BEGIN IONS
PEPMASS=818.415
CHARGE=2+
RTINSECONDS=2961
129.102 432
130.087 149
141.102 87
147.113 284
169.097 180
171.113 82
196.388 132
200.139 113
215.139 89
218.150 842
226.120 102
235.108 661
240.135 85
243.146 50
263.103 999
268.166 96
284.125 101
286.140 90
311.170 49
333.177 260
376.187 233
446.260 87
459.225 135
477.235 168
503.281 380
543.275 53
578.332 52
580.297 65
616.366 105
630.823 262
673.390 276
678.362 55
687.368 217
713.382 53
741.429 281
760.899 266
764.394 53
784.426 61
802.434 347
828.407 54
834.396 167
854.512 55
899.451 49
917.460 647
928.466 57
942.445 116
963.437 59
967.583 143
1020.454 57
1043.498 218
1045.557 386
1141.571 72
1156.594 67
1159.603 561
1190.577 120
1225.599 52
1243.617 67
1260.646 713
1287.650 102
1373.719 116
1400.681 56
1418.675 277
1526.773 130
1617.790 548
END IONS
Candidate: DFLTNKDEGLGLDAK
Assignment confidence: 99%
Mods: none; Elemental formula: C71H114N18O26; Share of listed intensity explained: 78%; From protein: SUI1 domain-containing protein (SMACR_05425, A0A8S8ZEB6); Location: 206-220; Stretches of unproven order: none
Explained peaks: y1 (147.11) | y2 (218.15) | y3 (333.18) | y4 (446.26) | y5 (503.28) | y6 (616.37) | y7 (673.39) | y8 (802.43) | y9 (917.46) | y9^2 (459.23) | y10 (1045.56) | y11 (1159.60) | y11^2 (580.30) | y12 (1260.65) | y12^2 (630.82) | y13 (1373.72) | y13^2 (687.37) | y14^2 (760.90) | b2 (263.10) | b3 (376.19) | b4 (477.24) | b7 (834.40) | b8 (963.44) | b9 (1020.45) | b11 (1190.58) | b13 (1418.68) | y1-H2O (129.10) | y1-NH3 (130.09) | y2-H2O (200.14) | y8-H2O (784.43) | y9-H2O (899.45) | y11-H2O (1141.57) | y12-NH3 (1243.62) | y13-H2O^2 (678.36) | b13-H2O (1400.68) | a2 (235.11) | GL internal (171.11) | LT internal (215.14) | NK internal (243.15) | GLD internal (286.14)

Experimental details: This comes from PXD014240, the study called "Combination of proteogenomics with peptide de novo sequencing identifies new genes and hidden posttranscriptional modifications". Biological source: Sordaria macrospora. Sample details: strain: R19027 (wild type); genotype: wild type; genome: PRJNA391581; material: mycelium; time: 7 days; medium: BMM liquid medium; method: trypsin digestion, pH 8. Proteolysis was carried out with trypsin.